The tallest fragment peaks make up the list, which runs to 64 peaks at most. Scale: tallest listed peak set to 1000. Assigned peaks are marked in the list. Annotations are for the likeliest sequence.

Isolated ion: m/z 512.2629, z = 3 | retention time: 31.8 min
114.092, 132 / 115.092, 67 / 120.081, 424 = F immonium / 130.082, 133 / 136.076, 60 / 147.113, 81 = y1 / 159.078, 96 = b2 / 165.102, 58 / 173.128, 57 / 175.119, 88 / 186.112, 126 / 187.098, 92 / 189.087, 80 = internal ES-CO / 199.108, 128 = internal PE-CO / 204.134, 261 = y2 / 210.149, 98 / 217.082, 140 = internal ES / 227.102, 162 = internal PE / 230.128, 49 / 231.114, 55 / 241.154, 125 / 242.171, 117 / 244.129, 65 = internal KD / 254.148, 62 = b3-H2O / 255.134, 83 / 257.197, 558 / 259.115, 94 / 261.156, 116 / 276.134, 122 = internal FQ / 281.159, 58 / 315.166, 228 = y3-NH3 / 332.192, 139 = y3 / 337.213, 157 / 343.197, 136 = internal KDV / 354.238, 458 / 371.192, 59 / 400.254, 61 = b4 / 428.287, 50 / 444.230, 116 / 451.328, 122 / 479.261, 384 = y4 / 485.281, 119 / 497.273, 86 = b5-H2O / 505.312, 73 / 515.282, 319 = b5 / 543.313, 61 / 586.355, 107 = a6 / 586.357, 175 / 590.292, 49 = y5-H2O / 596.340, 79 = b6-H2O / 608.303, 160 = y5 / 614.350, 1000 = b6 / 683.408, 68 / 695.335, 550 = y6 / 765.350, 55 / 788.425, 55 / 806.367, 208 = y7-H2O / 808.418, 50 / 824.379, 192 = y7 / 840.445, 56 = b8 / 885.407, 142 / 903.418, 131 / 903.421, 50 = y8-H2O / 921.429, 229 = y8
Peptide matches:
#1 ASIKDVPESEFQGK - 0.99
Modifications: none
Matched intensity: 58%

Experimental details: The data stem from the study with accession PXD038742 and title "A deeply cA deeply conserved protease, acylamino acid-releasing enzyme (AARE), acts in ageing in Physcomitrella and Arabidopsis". Sample conditions: organism: Physcomitrella patens. The protease here was trypsin. Which instrument? Q Exactive.